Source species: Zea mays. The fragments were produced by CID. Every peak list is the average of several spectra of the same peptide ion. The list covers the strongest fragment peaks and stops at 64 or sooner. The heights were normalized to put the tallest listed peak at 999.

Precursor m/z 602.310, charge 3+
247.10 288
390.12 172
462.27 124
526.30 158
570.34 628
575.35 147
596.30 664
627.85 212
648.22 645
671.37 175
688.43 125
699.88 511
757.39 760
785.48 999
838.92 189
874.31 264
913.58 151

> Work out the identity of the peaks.
390.12 b3-NH3 | 462.27 y4 | 526.30 internal PLLMA | 570.34 y10 2+ | 575.35 y5 | 596.30 precursor-H2O 3+ | 627.85 y11 2+ | 648.22 b6-H2O | 671.37 y12 2+ | 688.43 y6 | 699.88 y13 2+ | 757.39 y14 2+ | 785.48 y7 | 838.92 y15 2+ | 874.31 b8-H2O | 913.58 y8

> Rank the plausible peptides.
QYDGSDPEKPLLMAIK
Posterior probability: 99%

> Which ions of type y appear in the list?
y4, y5, y6, y7, y8, y10, y11, y12, y13, y14 and y15.

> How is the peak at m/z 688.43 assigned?
m/z 688.43 represents y6, namely the last 6 residues (LLMAIK), charge 1+.

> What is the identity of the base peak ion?
The ion at m/z 785.48 is y7, corresponding to the last 7 residues (PLLMAIK), charge 1+.